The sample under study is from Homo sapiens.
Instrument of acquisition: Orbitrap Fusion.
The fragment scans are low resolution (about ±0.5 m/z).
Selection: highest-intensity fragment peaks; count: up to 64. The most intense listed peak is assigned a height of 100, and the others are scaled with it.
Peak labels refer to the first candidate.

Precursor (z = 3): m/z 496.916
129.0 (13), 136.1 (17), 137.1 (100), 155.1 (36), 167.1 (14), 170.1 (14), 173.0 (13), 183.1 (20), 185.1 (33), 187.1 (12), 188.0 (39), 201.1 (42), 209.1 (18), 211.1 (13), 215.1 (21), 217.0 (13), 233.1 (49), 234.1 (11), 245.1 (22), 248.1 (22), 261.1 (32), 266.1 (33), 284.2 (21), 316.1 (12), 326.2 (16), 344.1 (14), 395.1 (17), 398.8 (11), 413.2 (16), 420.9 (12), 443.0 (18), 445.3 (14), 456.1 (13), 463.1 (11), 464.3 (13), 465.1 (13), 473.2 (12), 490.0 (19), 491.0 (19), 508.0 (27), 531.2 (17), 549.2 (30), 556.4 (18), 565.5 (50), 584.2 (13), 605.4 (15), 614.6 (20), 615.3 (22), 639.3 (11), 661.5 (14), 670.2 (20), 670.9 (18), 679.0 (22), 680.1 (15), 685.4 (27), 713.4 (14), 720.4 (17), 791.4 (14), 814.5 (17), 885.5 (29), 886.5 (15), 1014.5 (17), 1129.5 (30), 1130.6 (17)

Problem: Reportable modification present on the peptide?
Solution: The answer is yes: a heavy SILAC label on K8, a heavy SILAC label on K9 and a heavy SILAC label on K12.

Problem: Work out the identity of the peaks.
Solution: [(137.1, "y1-18"), (565.5, "y9^2"), (233.1, "a2"), (155.1, "y1"), (266.1, "y2-18 or y6-18^3"), (261.1, "b2"), (549.2, "y4"), (1129.5, "y9"), (885.5, "y7"), (508.0, "y8^2"), (685.4, "y5"), (615.3, "y10^2"), (284.2, "y2"), (491.0, "prec-18^3"), (395.1, "y3-18"), (531.2, "y4-18"), (1130.6, "y9 isotope"), (1014.5, "y8"), (814.5, "y6"), (413.2, "y3"), (886.5, "y7 isotope")]

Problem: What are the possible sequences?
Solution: {"MEVDEAEK[Label:13C(6)15N(2)]K[Label:13C(6)15N(2)]EEK[Label:13C(6)15N(2)]": 0.99}